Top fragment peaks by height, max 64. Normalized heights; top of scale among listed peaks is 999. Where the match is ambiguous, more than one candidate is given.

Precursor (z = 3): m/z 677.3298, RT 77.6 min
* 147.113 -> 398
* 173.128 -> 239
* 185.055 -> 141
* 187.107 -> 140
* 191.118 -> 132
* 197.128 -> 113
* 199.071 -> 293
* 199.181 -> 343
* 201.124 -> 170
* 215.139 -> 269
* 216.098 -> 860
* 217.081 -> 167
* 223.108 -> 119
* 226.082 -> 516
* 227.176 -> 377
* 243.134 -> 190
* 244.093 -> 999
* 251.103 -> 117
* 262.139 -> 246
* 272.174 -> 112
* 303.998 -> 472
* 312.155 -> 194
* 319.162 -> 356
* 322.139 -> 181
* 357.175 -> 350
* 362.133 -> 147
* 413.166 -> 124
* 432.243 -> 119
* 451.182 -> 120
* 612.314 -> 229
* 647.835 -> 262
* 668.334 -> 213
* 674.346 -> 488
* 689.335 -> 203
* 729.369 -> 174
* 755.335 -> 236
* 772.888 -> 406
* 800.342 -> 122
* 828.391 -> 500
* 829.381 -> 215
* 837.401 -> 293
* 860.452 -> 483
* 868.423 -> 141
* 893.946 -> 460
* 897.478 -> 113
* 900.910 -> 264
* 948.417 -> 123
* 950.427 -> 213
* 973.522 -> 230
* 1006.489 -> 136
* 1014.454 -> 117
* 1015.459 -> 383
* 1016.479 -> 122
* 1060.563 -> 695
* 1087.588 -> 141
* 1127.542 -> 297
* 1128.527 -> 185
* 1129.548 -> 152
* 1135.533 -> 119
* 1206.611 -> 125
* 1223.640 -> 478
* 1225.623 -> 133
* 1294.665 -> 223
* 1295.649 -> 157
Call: NELESYAYSLK[+58.0055]NQIGDK
Assignment confidence: 75%
Observed mass: 2028.968 Da
Interpreted peaks: 147.113 -> y1+; 173.128 -> internal-SL-CO; 199.071 -> internal-ES-H2O; 201.124 -> internal-SL; 215.139 -> internal-EL-CO; 216.098 -> a2+; 217.081 -> internal-ES; 223.108 -> internal-SY-CO; 226.082 -> b2-H2O+; 243.134 -> internal-EL; 244.093 -> b2+; 251.103 -> internal-SY; 262.139 -> y2+; 319.162 -> y3+; 322.139 -> internal-SYA; 357.175 -> b3+; 432.243 -> y4+; 451.182 -> internal-ESYA; 612.314 -> y10++; 647.835 -> y11++; 674.346 -> y6+; 729.369 -> y12++; 772.888 -> y13++; 828.391 -> y14-H2O++; 837.401 -> y14++; 860.452 -> y7+; 893.946 -> y15++; 973.522 -> y8+; 1060.563 -> y9+; 1206.611 -> y10-NH3+; 1223.640 -> y10+; 1294.665 -> y11+

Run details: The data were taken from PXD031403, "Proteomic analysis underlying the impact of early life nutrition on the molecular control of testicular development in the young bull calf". Origin (species): Bos taurus. Sample conditions: material: testes parenchyma. The peptides come from proteins digested with trypsin. The instrument in this experiment was Q Exactive; ions were fragmented by HCD.